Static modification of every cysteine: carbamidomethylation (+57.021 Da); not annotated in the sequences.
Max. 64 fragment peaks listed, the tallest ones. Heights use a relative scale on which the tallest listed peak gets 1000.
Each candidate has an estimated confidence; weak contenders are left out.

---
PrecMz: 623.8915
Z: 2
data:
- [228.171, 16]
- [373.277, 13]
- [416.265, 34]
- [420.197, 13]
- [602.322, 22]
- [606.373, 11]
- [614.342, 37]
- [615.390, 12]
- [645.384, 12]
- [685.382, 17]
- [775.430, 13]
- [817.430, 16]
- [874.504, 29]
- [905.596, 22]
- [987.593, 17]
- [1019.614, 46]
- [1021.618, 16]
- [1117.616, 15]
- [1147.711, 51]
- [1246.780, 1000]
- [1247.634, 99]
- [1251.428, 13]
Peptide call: VKDFK[+86.0368]AVIIK (0.40) / something else (0.60)
Assigned peaks: 228.171 is b2, 373.277 is y3, 775.430 is b6, 874.504 is b7, 987.593 is b8, 1019.614 is y8, 1147.711 is y9, 1246.780 is precursor

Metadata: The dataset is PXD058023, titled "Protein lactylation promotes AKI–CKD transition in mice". The sample is from Mus musculus. Sample details: material: kidney. The digestion used trypsin. Measurements were performed with timsTOF Pro as the instrument. Where isotope peaks gave a fragment's charge, it was converted to its singly charged m/z.